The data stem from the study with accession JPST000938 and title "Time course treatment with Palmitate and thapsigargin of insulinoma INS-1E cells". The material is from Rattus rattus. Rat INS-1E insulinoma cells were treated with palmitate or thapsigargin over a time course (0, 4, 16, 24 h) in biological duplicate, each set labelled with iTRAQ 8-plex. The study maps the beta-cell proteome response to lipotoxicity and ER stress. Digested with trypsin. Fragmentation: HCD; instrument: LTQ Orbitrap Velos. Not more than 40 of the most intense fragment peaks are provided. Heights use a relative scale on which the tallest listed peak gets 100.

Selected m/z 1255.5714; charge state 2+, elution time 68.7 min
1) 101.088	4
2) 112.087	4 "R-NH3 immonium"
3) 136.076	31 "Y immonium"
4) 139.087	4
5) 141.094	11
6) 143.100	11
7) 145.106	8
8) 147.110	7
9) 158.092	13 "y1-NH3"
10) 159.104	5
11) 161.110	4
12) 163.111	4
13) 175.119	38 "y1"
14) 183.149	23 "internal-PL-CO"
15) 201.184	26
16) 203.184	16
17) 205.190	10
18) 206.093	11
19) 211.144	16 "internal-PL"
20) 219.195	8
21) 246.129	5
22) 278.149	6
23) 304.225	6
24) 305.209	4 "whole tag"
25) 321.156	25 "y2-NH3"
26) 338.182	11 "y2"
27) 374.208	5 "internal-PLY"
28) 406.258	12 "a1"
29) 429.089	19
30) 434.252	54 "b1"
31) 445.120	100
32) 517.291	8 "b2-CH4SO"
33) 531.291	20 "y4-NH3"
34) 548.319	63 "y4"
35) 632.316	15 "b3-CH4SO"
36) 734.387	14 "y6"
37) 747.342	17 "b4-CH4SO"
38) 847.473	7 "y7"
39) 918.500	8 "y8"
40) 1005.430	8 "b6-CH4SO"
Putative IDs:
- (itraq8)-EM(ox)DDEEYSC(cam)IALGEPLYR: probable
Modifications: an iTRAQ 8-plex tag on the N-terminus, oxidation on M2 and carbamidomethylation on C9
Error: -0.5 ppm
Intensity explained: 60%
From protein: PRKCA-binding protein (Pick1, Q9EP80)
Residues: 269-286
Observed mass: 2509.128 Da